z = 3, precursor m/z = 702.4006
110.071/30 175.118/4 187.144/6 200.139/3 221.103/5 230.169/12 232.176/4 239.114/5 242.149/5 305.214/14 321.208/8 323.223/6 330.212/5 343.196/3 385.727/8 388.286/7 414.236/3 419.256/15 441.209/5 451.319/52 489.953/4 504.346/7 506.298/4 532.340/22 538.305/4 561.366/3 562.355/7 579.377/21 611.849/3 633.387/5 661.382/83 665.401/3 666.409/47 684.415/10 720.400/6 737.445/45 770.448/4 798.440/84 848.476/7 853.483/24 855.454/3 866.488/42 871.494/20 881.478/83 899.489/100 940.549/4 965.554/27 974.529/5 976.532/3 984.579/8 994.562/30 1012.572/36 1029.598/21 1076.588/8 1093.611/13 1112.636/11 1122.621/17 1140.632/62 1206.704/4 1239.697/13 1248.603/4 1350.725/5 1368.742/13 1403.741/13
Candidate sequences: {"[TMTpro]-NIEHTLQVEASQK[TMTpro]": "99%"}
Modifications: a TMTpro tag on the N-terminus and a TMTpro tag on K13
Theoretical neutral mass: 2104.1774 Da
Explained intensity: 84%
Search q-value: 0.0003
Observed mass: 2104.180 Da
Order not fixed by the main ion series: none
Marked peaks:
  451.32 y1 +K[TMTpro]
  579.38 y2 +Q
  666.41 y3 +S
  737.45 y4 +A
  866.49 y5 +E
  965.55 y6 +V
  1093.61 y7 +Q
  1206.70 y8 +L
  419.26 b1 +[TMTpro]-N
  532.34 b2 +I
  661.38 b3 +E
  798.44 b4 +H
  899.49 b5 +T
  1012.57 b6 +L
  1140.63 b7 +Q
  1239.70 b8 +V
  1368.74 b9 +E
  561.37 y2-H2O
  562.36 y2-NH3
  848.48 y5-H2O
  1076.59 y7-NH3
  538.31 y7-H2O(2+)
  881.48 b5-H2O
  994.56 b6-H2O
  1122.62 b7-H2O
  1350.73 b9-H2O
  504.35 a2
  633.39 a3
  770.45 a4
  871.49 a5
  984.58 a6
  1112.64 a7
  221.10 int HT-H2O
  239.11 int HT
  242.15 int LQ
  343.20 int TLQ
  110.07 immonium H
  305.21 intact tag

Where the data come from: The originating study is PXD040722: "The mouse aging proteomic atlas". Sample organism: Mus musculus. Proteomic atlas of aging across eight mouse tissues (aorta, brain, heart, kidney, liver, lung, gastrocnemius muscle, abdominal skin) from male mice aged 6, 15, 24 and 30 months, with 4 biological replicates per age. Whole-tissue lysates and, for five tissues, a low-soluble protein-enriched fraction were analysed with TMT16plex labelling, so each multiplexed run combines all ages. Conditions of this sample: strain: C57BL/6J; genotype: wild type; mixed in run: ages 6, 15, 24 and 30 months. The proteins underwent trypsin digestion. MS/MS acquired on Orbitrap Fusion Lumos.